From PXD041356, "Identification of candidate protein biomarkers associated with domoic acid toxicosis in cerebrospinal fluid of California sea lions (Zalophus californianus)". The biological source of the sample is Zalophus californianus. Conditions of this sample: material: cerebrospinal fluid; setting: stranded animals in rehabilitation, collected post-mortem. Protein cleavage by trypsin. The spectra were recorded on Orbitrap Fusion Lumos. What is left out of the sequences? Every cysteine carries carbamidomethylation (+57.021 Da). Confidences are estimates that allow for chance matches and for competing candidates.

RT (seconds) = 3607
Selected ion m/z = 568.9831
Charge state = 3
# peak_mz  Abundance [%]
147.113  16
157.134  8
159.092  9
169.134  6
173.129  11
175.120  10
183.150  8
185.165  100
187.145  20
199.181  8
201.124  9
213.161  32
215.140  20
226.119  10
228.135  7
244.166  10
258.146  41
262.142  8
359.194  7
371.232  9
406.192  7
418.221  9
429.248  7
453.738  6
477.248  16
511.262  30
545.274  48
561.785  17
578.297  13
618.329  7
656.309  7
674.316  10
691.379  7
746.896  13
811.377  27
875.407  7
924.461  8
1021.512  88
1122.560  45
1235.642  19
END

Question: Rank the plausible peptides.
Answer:
1. IVSGIITPIHEPWDK (prob. 99%)

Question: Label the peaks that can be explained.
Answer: 147.113: y1, 159.092: Imm-W, 185.165: a2, 187.145: IT-CO internal, 213.161: b2, 215.140: IT internal, 258.146: SGI internal, 262.142: y2, 371.232: SGII internal, 406.192: y6^2, 477.248: PIHE internal, 511.262: y8^2, 545.274: y4, 561.785: y9^2, 618.329: y10^2, 656.309: y5-H2O, 674.316: y5, 746.896: y13^2, 811.377: y6, 924.461: y7, 1021.512: y8, 1122.560: y9, 1235.642: y10